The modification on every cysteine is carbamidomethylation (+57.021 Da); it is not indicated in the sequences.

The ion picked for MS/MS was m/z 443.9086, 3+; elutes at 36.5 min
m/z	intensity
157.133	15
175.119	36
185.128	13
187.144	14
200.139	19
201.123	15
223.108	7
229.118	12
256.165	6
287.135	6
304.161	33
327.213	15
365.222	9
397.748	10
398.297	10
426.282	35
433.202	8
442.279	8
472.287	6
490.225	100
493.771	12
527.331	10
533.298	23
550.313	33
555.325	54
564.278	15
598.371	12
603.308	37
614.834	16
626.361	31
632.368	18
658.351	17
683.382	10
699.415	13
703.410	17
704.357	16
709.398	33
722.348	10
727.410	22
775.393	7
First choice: RAVVEATLGEER, almost certain
Modified residues: none; Monoisotopic mass: 1328.7048 Da; Mass error: -0.6 ppm; Matched intensity: 63%; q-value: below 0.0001; Order not shown by the fragments: R1-V3
Explained peaks:
175.119,y1
201.123,internal-VE-CO
229.118,internal-VE
287.135,y2-NH3
304.161,y2
327.213,b3
426.282,b4
433.202,y3
490.225,y4
527.331,a5
555.325,b5
598.371,a6
603.308,y5
626.361,b6
699.415,a7
704.357,y6
709.398,b7-H2O
727.410,b7
775.393,y7

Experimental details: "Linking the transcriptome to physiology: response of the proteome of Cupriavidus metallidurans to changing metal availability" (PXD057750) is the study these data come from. Origin (species): Cupriavidus metallidurans CH34. Sample details: medium: Tris-buffered mineral salt medium with sodium gluconate. Peptides were generated by digestion with trypsin. Acquisition details: instrument Orbitrap Exploris 480, fragmentation HCD.